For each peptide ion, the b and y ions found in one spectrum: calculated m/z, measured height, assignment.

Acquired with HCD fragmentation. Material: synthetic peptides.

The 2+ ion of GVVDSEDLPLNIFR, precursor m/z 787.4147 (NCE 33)
157.097 : 0.493 b2, 175.119 : 1.000 y1, 256.166 : 0.212 b3, 371.193 : 0.763 b4, 458.225 : 0.118 b5, 587.267 : 0.057 b6, 702.294 : 0.286 b7, 815.378 : 0.093 b8, 1252.642 : 0.058 b12

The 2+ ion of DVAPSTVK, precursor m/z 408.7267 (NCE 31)
147.113 : 0.113 y1, 215.103 : 0.565 b2, 246.181 : 0.042 y2, 266.160 : 0.121 y5++, 286.140 : 0.104 b3, 301.679 : 0.039 y6++, 347.229 : 0.059 y3, 434.261 : 0.092 y4, 531.314 : 0.516 y5, 602.351 : 1.000 y6,
670.341 : 0.004 b7, 701.419 : 0.005 y7

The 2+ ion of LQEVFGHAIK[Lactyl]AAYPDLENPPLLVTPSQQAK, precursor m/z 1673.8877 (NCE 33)
658.352 : 1.000 y6, 759.400 : 0.731 y7, 811.410 : 0.173 b7, 882.447 : 0.621 b8, 971.552 : 0.124 y9, 995.531 : 0.349 b9, 1195.647 : 0.287 b10, 1266.684 : 0.238 b11, 1278.742 : 0.447 y12, 1337.721 : 0.316 b12,
1500.785 : 0.188 b13

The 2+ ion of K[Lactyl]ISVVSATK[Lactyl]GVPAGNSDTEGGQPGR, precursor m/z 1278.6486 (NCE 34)
175.119 : 0.039 y1, 232.140 : 0.010 y2, 314.207 : 0.173 b2, 329.193 : 0.211 y3, 401.239 : 0.142 b3, 457.252 : 0.016 y4, 500.308 : 0.065 b4, 514.273 : 0.021 y5, 571.295 : 0.123 y6, 599.376 : 0.045 b5,
686.408 : 0.016 b6, 700.337 : 0.027 y7, 757.445 : 0.013 b7, 801.385 : 0.190 y8, 858.493 : 0.010 b8, 916.412 : 0.018 y9, 1003.444 : 0.036 y10, 1115.631 : 0.018 b10, 1117.487 : 0.023 y11, 1174.508 : 0.085 y12,
1245.545 : 0.032 y13, 1342.598 : 1.000 y14, 1441.667 : 0.054 y15, 1498.688 : 0.270 y16, 1698.804 : 0.065 y17, 1799.852 : 0.065 y18, 1870.889 : 0.026 y19, 1957.921 : 0.069 y20

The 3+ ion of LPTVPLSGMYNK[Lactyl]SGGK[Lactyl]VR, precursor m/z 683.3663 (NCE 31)
175.119 : 0.204 y1, 211.144 : 0.108 b2, 237.655 : 0.004 y3++, 266.166 : 0.006 y4++, 274.187 : 0.084 y2, 294.677 : 0.018 y5++, 312.192 : 0.140 b3, 338.193 : 0.041 y6++, 411.260 : 0.125 b4, 438.251 : 0.074 y7++,
474.303 : 0.085 y3, 495.272 : 0.025 y8++, 508.313 : 0.019 b5, 531.325 : 0.121 y4, 576.804 : 0.008 y9++, 588.346 : 0.678 y5, 621.397 : 0.022 b6, 642.324 : 0.028 y10++, 675.378 : 1.000 y6, 687.360 : 0.055 b12++,
708.429 : 0.019 b7, 714.351 : 0.011 y12++, 730.876 : 0.007 b13++, 765.451 : 0.104 b8, 819.419 : 0.007 y14++, 868.954 : 0.001 y15++, 875.495 : 0.133 y7, 896.491 : 0.058 b9, 919.477 : 0.016 y16++, 989.537 : 0.117 y8,
1059.554 : 0.020 b10, 1152.601 : 0.051 y9, 1173.597 : 0.034 b11, 1283.641 : 0.002 y10, 1427.695 : 0.013 y12, 1517.767 : 0.001 b14

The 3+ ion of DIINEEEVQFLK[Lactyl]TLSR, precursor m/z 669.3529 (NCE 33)
175.119 : 0.156 y1, 229.118 : 0.470 b2, 262.151 : 0.308 y2, 338.703 : 0.084 y5++, 342.202 : 0.192 b3, 375.235 : 0.148 y3, 395.245 : 0.074 y6++, 456.245 : 0.053 b4, 468.779 : 0.030 y7++, 476.283 : 0.693 y4,
585.288 : 0.098 b5, 676.399 : 1.000 y5, 714.330 : 0.108 b6, 789.483 : 0.642 y6, 843.373 : 0.165 b7, 936.551 : 0.894 y7, 942.441 : 0.090 b8, 1064.610 : 0.399 y8, 1070.500 : 0.053 b9, 1163.678 : 0.146 y9,
1217.568 : 0.041 b10, 1292.721 : 0.096 y10, 1421.763 : 0.036 y11

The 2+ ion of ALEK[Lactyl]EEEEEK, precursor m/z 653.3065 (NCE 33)
147.113 : 1.000 y1, 185.128 : 0.433 b2, 276.155 : 0.355 y2, 314.171 : 0.275 b3, 405.198 : 0.129 y3, 496.725 : 0.069 y7++, 534.241 : 0.154 y4, 617.788 : 0.060 y9++, 663.283 : 0.298 y5, 792.326 : 0.524 y6,
1121.484 : 0.724 y8